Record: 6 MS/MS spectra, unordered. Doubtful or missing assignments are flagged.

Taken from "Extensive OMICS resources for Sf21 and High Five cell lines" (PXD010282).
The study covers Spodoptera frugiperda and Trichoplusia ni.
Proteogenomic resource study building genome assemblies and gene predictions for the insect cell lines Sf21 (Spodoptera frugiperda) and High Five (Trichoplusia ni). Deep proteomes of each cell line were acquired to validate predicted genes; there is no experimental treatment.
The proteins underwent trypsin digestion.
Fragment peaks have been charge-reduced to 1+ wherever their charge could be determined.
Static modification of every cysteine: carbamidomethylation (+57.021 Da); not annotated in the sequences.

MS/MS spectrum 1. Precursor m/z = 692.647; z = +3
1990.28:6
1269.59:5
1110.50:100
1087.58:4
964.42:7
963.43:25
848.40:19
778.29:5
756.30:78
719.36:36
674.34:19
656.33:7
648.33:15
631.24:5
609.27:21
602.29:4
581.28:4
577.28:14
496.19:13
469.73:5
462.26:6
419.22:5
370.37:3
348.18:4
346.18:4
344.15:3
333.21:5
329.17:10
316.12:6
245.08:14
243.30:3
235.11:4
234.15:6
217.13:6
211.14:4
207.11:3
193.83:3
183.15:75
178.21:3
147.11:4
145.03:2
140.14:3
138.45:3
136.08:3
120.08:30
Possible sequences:
1. FSNM[Oxidation]LM[Oxidation]PIFDEAADEVSK (very high, 99%)
Modifications: oxidation on M4 and oxidation on M6
Fragment annotation:
ion	m/z
y10	1110.50
b6	756.30
int PI-CO	183.15
y7	719.36
immonium F	120.08
y9	963.43
b5	609.27
y8	848.40
y6	648.33
y5	577.28
int DE	245.08
b4	496.19
int DEA	316.12
y4	462.26
y2	234.15
y3	333.21
int PI	211.14
y1	147.11
b2	235.11
int DEV	344.15
a2	207.11

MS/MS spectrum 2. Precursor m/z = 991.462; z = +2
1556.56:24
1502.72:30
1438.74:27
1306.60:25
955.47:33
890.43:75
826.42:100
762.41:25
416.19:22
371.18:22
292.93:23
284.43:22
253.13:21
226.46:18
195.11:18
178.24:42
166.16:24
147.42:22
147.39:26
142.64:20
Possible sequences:
1. MLGNPYSSLEPGM[Oxidation]GPLM[Oxidation]R (low, 60%)
Fragment annotation:
ion	m/z
y8-CH4SO	826.42
y8	890.43
y9-CH4SO	955.47
y12	1306.60
b4	416.19

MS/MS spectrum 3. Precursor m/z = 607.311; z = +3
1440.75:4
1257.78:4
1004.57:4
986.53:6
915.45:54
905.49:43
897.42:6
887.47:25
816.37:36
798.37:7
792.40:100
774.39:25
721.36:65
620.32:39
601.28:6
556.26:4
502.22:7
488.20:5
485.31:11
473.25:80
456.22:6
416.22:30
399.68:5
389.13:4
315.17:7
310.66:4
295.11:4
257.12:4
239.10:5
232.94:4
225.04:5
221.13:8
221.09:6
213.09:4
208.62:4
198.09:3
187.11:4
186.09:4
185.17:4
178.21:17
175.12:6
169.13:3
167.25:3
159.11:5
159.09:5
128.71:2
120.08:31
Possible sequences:
1. VSGDEISQVIATFGPSGR (very high, 99%)
Modifications: none
Fragment annotation:
ion	m/z
y8	792.40
y5	473.25
y7	721.36
b9	915.45
y9	905.49
y6	620.32
b8	816.37
immonium F	120.08
y4	416.22
y9-H2O	887.47
y8-H2O	774.39
int SQV	315.17
b8-H2O	798.37
b6	601.28
y10-H2O	986.53
b9-H2O	897.42
y5-NH3	456.22
y1	175.12
a2	159.11
b5	488.20
b2	187.11
y6++	310.66
y4++	208.62
int SGDE	389.13

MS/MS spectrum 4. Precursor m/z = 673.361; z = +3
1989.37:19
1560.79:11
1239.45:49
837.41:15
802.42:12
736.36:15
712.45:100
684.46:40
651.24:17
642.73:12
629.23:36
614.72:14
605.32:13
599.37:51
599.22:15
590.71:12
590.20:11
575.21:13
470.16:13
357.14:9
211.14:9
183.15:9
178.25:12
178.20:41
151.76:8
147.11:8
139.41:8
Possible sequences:
1. RVVLMLPDGSLTMTELDK (high, 90%)
Modifications: none
Fragment annotation:
ion	m/z
b6	712.45
b5	599.37
a6	684.46
y7	837.41
y6	736.36
y5	605.32
int PDGS	357.14
y1	147.11

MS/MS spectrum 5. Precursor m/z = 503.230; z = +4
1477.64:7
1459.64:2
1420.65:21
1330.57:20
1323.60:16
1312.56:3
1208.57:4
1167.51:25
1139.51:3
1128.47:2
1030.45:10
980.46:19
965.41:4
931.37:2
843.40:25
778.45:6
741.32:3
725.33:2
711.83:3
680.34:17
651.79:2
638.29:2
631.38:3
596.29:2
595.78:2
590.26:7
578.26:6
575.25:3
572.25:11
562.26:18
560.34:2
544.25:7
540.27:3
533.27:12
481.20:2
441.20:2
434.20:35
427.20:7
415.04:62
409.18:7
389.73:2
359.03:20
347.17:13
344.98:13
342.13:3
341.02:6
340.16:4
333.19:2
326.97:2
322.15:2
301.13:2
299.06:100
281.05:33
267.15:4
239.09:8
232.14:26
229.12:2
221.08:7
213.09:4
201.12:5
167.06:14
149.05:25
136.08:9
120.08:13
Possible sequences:
1. TTHSYPDEVHYFVSDGR (very high, 99%)
Modifications: none
Fragment annotation:
ion	m/z
y4	434.20
y2	232.14
b10	1167.51
y7	843.40
y12	1420.65
b11	1330.57
y8	980.46
a5	562.26
y6	680.34
y11	1323.60
y3	347.17
immonium F	120.08
y5	533.27
b5-H2O	572.25
b9	1030.45
immonium Y	136.08
b12	1477.64
b5	590.26
b4	427.20
b4-H2O	409.18
int PDEVH	578.26
int EV-CO	201.12
int PD	213.09
b3	340.16
y10	1208.57
y9++	540.27
int PDE	342.13
a10	1139.51
b11-H2O	1312.56
int PDEVHY	741.32
b10-H2O++	575.25
b12-H2O	1459.64
int EV	229.12
int DEVH	481.20
int HY	301.13
b3-H2O	322.15
y10-H2O++	595.78
b8	931.37
int PDEV	441.20

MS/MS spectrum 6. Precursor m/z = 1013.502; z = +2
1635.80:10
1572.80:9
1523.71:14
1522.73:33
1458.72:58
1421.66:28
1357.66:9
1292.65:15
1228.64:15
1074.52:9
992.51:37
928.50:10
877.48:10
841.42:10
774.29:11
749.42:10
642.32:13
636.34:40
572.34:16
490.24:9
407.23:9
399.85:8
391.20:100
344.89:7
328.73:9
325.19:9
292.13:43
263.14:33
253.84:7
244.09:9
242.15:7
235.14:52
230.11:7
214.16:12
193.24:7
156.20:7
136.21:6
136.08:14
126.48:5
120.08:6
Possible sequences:
1. VYQITENWDQLTQM[Oxidation]LK (very high, 99%)
Modifications: oxidation on M14
Fragment annotation:
ion	m/z
b3	391.20
y12-CH4SO	1458.72
a2	235.14
int YQ	292.13
y5	636.34
y8	992.51
y12	1522.73
b2	263.14
y11	1421.66
y5-CH4SO	572.34
y10-CH4SO	1228.64
immonium Y	136.08
y13	1635.80
y6	749.42
y7	877.48
int EN	244.09
y3	407.23
int TQ	230.11